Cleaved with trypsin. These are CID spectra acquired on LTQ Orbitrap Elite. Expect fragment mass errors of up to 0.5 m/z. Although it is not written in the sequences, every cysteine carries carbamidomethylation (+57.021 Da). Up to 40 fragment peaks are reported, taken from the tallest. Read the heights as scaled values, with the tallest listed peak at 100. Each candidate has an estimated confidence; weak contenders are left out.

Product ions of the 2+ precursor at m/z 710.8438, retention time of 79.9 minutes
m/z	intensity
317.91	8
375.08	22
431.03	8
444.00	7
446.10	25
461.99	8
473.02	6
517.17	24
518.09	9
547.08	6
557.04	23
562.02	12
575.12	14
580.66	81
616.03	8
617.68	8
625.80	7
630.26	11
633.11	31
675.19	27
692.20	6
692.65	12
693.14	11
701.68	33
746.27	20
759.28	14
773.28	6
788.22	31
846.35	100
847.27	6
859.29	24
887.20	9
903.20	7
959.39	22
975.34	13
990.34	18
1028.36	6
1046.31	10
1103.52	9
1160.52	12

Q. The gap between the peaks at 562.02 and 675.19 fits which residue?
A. A difference of 113.17 is observed; it matches leucine or isoleucine (L/I), residue mass 113.08.

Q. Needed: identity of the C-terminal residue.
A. Lysine, K.

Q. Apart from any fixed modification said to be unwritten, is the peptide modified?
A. None.

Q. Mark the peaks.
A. 518.09 -> y4+, 633.11 -> y5+, 746.27 -> y6+, 859.29 -> y7+, 990.34 -> y8+, 1103.52 -> y9+, 617.68 -> y10++, 317.91 -> b3+, 431.03 -> b4+, 562.02 -> b5+, 675.19 -> b6+, 788.22 -> b7+, 903.20 -> b8+, 1160.52 -> b10+, 616.03 -> y5-NH3+, 701.68 -> parent-H2O++

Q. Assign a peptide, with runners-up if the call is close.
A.
  DAMLMLIDEQNK	near certain

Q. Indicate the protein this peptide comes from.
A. Urea ABC transporter substrate-binding protein (A4A59_02600, A0A154II60, Rhizobium leguminosarum), residues 53 to 64 (not unique: other genes encoding it, 7).